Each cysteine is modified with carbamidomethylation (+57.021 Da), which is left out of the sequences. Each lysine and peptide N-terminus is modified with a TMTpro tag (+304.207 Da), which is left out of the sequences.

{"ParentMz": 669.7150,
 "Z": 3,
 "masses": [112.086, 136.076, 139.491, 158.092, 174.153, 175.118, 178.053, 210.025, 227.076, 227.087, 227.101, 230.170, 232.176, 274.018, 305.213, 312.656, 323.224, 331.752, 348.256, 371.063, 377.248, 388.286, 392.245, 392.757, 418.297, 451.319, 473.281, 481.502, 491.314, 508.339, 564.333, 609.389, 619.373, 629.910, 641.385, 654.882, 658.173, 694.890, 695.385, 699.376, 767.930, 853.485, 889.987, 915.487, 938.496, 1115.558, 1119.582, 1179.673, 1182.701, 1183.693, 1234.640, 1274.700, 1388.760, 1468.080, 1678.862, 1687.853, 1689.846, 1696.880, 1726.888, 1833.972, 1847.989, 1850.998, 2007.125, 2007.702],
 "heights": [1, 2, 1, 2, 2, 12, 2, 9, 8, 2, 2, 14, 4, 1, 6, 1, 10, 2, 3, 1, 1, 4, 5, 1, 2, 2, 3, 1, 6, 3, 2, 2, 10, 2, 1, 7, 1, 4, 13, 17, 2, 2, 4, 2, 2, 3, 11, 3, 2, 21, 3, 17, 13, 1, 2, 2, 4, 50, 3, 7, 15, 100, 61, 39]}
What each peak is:
- 175.118: y1 +R
- 473.281: y4 +VAQ
- 699.376: y6 +PE
- 1388.760: y9 +PCK
- 694.890: y9²⁺
- 392.245: b1 +S
- 491.314: b2 +V
- 619.373: b3 +Q
- 654.882: b6²⁺ +PCK
- 767.930: b8²⁺ +PE
- 158.092: y1-NH3
- 2007.125: p
- 112.086: imm(R-NH3)
- 305.213: intact tag
Best match: SVQPCKPEVAQR, probability 99%
PTMs: only the fixed ones
Calculated mass: 2006.1228 Da
Precursor mass error: +0.2 ppm
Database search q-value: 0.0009
Observed mass: 2006.123 Da
Order taken from the database: P4-K6, P7-E8, V9-Q11

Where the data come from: The digest was prepared with trypsin. Source instrument: Orbitrap Exploris 480. These are deconvoluted peaks, so an ion of higher charge, the precursor included, can appear at its 1+ m/z.